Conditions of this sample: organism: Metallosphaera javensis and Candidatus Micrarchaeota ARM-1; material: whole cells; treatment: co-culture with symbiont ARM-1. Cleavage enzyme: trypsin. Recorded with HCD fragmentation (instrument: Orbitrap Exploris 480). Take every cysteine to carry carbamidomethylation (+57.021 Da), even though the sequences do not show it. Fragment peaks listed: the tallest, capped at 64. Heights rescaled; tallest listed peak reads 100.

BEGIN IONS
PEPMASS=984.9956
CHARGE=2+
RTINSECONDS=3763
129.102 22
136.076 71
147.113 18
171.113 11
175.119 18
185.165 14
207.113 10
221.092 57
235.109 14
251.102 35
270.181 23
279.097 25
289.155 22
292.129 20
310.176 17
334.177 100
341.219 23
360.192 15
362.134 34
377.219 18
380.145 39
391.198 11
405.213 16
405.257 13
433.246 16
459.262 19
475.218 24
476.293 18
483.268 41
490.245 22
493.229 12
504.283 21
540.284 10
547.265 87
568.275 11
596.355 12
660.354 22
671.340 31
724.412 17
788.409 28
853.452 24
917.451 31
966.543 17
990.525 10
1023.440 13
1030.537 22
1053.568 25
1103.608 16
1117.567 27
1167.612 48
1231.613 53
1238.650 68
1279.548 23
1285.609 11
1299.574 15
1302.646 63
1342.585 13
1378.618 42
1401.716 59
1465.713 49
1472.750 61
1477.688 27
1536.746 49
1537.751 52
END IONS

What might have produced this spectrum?
YGLVAYANSLEQIGPM(ox)AR - 0.99

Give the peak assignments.
136.076 imm. Y, 171.113 int. GL, 175.119 y1, 207.113 int. AY-CO, 221.092 b2, 235.109 int. AY, 270.181 int. GLV, 334.177 b3, 341.219 int. GLVA, 405.213 int. VAYA, 433.246 b4, 483.268 y5-CH4SO, 490.245 y4, 504.283 b5, 547.265 y5, 596.355 y6-CH4SO, 660.354 y6, 724.412 y7-CH4SO, 788.409 y7, 853.452 y8-CH4SO, 917.451 y8, 966.543 y9-CH4SO, 1030.537 y9, 1053.568 y10-CH4SO, 1117.567 y10, 1167.612 y11-CH4SO, 1231.613 y11, 1238.650 y12-CH4SO, 1302.646 y12, 1401.716 y13-CH4SO, 1465.713 y13, 1472.750 y14-CH4SO, 1536.746 y14, 1537.751 y14 isotope